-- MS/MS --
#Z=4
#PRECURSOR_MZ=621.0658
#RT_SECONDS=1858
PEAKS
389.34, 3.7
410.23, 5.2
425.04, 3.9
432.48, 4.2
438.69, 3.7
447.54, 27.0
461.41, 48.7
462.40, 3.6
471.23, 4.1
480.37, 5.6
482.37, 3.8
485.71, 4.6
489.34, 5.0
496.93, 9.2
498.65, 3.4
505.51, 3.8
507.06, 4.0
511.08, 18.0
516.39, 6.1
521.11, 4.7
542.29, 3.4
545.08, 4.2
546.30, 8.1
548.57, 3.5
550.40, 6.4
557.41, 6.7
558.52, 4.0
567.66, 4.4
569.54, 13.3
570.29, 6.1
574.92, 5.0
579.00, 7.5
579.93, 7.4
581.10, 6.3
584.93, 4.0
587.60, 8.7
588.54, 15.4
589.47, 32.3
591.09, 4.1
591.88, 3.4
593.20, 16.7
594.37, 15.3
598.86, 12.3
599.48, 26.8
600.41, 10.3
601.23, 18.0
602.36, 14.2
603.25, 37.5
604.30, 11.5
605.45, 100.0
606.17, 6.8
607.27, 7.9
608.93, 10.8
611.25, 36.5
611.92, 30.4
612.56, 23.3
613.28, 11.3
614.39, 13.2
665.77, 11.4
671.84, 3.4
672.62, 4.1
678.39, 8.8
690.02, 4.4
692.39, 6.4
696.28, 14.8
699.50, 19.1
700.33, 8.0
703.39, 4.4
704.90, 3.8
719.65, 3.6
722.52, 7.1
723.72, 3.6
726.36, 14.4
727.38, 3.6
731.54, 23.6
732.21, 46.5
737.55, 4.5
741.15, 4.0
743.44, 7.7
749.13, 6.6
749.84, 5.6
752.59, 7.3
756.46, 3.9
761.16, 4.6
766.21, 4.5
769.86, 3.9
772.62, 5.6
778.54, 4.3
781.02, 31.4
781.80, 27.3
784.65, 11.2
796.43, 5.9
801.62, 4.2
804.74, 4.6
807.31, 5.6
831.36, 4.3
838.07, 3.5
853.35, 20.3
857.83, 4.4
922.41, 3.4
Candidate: ARIEEAGGHVAENRVNGQLAM[Oxidation]SR (99%)
Elemental formula: C100H169N37O35S
Calculated mass: 2480.2303 Da
Precursor mass error: +1.5 ppm
Bonds covered: 6 of 22
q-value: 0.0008
Protein match: protein-serine/threonine phosphatase (Tb05.30H13.1000, Q57V97)
Protein positions: 296-318
Precursor neutral mass: 2480.234 Da
Stretches of unproven order: A1-E5, A6-H9, N13-Q18, L19-R23
Peak labels: 461.41 b9++, 511.08 b10++, 546.30 b11++, 593.20 y5+, 599.48 b5+, 600.41 b5+ iso1, 611.25 b12++, 696.28 y12++, 731.54 y13++, 781.02 y14++

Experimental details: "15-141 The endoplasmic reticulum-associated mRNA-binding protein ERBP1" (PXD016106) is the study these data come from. The analysed material came from Trypanosoma brucei. Tandem affinity purification of TAP-ERBP1 (IgG sepharose, TEV cleavage, calmodulin column, EGTA elution) from bloodstream-form T. brucei; co-purifying proteins analysed by LC-MS on an LTQ Orbitrap; label-free quantification. Sample details: material: bloodstream-form cells, affinity-purified protein complexes; extract: tandem affinity purification eluate. Protease: trypsin. Recorded with CID fragmentation (instrument: LTQ Orbitrap). Expect fragment mass errors of up to 0.5 m/z.